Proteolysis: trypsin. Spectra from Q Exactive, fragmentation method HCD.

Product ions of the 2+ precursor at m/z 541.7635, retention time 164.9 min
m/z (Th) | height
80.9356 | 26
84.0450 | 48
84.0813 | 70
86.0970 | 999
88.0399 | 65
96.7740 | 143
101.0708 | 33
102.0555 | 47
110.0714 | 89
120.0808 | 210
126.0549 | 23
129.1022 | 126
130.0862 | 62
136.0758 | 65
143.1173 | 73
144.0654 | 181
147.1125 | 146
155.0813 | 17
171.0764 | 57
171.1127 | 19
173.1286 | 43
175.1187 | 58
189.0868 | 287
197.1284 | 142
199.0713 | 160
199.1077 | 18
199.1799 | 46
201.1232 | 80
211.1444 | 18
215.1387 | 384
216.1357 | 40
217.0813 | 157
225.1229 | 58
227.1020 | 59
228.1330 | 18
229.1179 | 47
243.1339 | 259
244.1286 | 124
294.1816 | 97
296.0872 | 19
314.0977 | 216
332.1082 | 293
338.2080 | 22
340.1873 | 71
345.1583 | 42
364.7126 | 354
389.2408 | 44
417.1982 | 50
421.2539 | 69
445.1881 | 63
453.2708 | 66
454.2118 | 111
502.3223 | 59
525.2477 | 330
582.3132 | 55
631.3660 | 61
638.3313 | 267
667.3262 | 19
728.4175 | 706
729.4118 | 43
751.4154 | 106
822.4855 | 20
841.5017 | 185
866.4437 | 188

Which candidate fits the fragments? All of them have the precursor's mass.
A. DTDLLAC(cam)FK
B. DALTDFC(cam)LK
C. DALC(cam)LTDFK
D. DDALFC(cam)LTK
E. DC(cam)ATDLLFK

DTDLLAC(cam)FK, labeled A. Count the b and y ions that match: 10 for A, 1 for B, 2 for C, 1 for D and 2 for E.

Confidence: 99%
Peaks accounted for: 84.08 -> imm. K-NH3, 86.10 -> imm. L/I, 88.04 -> a1, 120.08 -> imm. F, 129.10 -> y1-H2O, 130.09 -> y1-NH3, 147.11 -> y1, 189.09 -> a2, 199.07 -> b2-H2O, 201.12 -> int. DL-CO, 217.08 -> b2, 229.12 -> int. DL, 294.18 -> y2, 314.10 -> b3-H2O, 332.11 -> b3, 345.16 -> int. LAC(cam), 417.20 -> a4, 445.19 -> b4, 454.21 -> y3, 525.25 -> y4, 638.33 -> y5, 751.42 -> y6, 866.44 -> y7